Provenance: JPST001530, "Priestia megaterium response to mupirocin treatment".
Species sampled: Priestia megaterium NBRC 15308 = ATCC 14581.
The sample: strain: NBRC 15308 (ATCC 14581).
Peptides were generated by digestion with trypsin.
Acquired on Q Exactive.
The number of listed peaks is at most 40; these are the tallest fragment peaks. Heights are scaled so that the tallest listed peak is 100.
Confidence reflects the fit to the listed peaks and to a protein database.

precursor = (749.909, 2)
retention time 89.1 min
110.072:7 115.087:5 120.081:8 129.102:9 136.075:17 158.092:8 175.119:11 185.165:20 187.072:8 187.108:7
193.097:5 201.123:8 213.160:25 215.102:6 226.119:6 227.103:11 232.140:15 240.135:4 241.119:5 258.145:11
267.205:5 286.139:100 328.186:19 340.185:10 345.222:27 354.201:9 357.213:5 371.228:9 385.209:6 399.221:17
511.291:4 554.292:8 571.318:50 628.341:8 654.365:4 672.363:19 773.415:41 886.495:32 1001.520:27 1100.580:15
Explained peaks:
ion	m/z
y1-NH3	158.092
y1	175.119
internal-VL-CO	185.165
b2	187.072
internal-DV-CO	187.108
internal-VL	213.160
internal-DV	215.102
internal-PE	227.103
y2	232.140
a3	258.145
b3	286.139
internal-DVL	328.186
internal-PEI	340.185
y3	345.222
a4	371.228
b4	399.221
y5-NH3	554.292
y5	571.318
y6-H2O	654.365
y6	672.363
y7	773.415
y8	886.495
y9	1001.520
y10	1100.580
Call: ADVLVDLTTPEIGR - 0.99
Molecular formula: C65H111N17O23 | Monoisotopic mass: 1497.8039 Da | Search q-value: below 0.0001 | Taxon: Priestia megaterium | Precursor neutral mass: 1497.803 Da | Residues whose order the peaks leave open: A1-D2, P10-E11